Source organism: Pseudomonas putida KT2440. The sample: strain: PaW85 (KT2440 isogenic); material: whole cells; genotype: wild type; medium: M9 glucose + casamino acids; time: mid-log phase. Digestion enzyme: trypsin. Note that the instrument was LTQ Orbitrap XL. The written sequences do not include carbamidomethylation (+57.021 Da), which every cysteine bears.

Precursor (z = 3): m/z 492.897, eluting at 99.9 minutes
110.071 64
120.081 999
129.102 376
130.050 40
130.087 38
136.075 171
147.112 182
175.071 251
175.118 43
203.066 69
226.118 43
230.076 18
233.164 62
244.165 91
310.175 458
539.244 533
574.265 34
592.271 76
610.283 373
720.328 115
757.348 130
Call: DSNKFQFAGGDYK - 99%
Chemical formula: C66H93N17O22
Calculated mass: 1475.6681 Da
Intensity explained: 92%
Organism: Pseudomonas putida
Neutral mass: 1475.669 Da
Order taken from the database: D1-S2, N3-F5, G9-D11
Fragment ions:
110.071 64 ?
120.081 999 imm. F
129.102 376 y1-H2O+
130.050 40 ?
130.087 38 y1-NH3+
136.075 171 imm. Y
147.112 182 y1+
175.071 251 a2+
175.118 43 ?
203.066 69 b2+
226.118 43 ?
230.076 18 GGD internal
233.164 62 ?
244.165 91 ?
310.175 458 y2+
539.244 533 y5+
574.265 34 b5-H2O+
592.271 76 b5+
610.283 373 y6+
720.328 115 b6+
757.348 130 y7+